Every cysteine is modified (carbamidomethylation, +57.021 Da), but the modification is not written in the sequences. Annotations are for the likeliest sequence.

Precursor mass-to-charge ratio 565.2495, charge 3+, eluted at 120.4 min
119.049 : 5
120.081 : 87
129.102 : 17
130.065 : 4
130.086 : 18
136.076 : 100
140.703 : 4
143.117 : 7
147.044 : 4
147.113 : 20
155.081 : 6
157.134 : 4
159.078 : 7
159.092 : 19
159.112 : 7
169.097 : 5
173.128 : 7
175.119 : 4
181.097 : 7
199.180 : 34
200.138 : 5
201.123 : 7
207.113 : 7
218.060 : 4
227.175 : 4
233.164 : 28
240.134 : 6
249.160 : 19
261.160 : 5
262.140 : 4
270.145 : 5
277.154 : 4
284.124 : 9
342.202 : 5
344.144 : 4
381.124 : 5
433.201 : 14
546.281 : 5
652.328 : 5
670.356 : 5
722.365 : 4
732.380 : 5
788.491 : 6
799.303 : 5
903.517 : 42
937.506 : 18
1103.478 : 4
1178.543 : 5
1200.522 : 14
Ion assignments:
147.113 y1 +K
262.140 y2 +D
433.201 y4 +GN
546.281 y5 +L
732.380 y6 +W
1103.478 y9 +GE(na)Y
1200.522 y10 +P
381.124 b3 +YCG
799.303 b7
129.102 y1-H2O
130.086 y1-NH3
136.076 Y immonium
159.092 W immonium
Top hit: YCGLPGEYWLGNDK plus a sodium ion in place of a proton (+21.982 Da), site not determined
Estimated confidence: 90%
Neutral mass: 1692.727 Da

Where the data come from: Enzyme used for proteolysis: trypsin. What were the spectra measured on? Q Exactive Plus.